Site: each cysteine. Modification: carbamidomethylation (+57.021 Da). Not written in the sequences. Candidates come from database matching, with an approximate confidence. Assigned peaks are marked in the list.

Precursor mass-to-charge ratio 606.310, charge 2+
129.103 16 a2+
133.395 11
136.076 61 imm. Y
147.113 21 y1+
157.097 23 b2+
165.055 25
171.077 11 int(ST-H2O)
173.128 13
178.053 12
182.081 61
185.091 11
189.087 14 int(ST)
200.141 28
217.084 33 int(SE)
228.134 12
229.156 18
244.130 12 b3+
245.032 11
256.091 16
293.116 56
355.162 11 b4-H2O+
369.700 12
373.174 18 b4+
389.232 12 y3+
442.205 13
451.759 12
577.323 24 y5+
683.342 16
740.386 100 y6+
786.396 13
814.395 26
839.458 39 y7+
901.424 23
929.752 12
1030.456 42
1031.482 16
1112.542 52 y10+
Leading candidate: VGSEVYSTEIK, 0.99
PTMs: none
Intensity explained: 49%
Protein match: RuvB-like 1 (RUVBL1, Q9Y265)
Precursor neutral mass: 1210.605 Da
Cleavage: one end was not made by the enzyme

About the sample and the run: In terms of species, the sample is from Homo sapiens. The study asks how the ubiquitin ligase adaptor SPOP modifies ZMYND8 in clear cell renal cell carcinoma and drives mTOR inhibitor resistance. For this dataset, tagged ZMYND8 was co-expressed with ubiquitin and SPOP in 293T cells and immunopurified (anti-HA or anti-Flag) to map ubiquitination sites. Experimental condition: strain: HEK293T; material: cell lysate immunoprecipitate; genotype: overexpression of tagged ZMYND8, ubiquitin and SPOP. Enzyme used for proteolysis: trypsin. The instrument in this experiment was LTQ Orbitrap Elite. The peak lists were processed by MaxQuant, which moves fragments of known charge to their 1+ m/z.